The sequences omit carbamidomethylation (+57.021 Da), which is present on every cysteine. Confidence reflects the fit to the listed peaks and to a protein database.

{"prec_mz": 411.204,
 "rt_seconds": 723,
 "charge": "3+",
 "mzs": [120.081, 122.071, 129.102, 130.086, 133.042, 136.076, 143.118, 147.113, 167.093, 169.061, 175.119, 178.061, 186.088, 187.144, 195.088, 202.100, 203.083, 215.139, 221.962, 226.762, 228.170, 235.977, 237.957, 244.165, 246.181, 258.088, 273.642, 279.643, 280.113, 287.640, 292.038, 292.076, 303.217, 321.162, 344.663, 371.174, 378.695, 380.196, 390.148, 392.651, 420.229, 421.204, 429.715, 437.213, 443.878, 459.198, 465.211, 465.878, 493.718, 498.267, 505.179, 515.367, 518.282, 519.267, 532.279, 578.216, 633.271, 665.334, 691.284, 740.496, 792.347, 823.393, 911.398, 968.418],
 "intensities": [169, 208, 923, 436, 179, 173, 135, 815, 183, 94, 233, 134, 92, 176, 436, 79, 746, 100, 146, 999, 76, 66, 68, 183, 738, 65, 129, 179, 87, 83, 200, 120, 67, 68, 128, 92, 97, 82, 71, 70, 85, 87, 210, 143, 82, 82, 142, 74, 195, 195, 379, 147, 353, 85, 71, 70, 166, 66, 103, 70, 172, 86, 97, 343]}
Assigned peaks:
mz,ion
147.113,y1 +K
246.181,y2 +V
498.267,y4 +HD
823.393,y7 +GMH
519.267,y9++ +TL
195.088,b2 +GH
493.718,b9++
129.102,y1-H2O
130.086,y1-NH3
228.170,y2-H2O
968.418,b9-H2O
167.093,a2
Candidate: GHTLGMHHDVK (almost certain, 99%)
PTMs: none | Elemental formula: C52H82N18O15S | Calculated mass: 1230.5928 Da | Explained intensity: 36% | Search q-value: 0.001 | Neutral mass: 1230.590 Da

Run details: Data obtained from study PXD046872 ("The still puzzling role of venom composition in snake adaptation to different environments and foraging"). Sample conditions: material: venom (pooled per species); extract: in-solution tryptic digest (FASP); setting: wild-caught, Amazon rainforest. Proteolytic enzyme: trypsin. MS used: Orbitrap Exploris 480.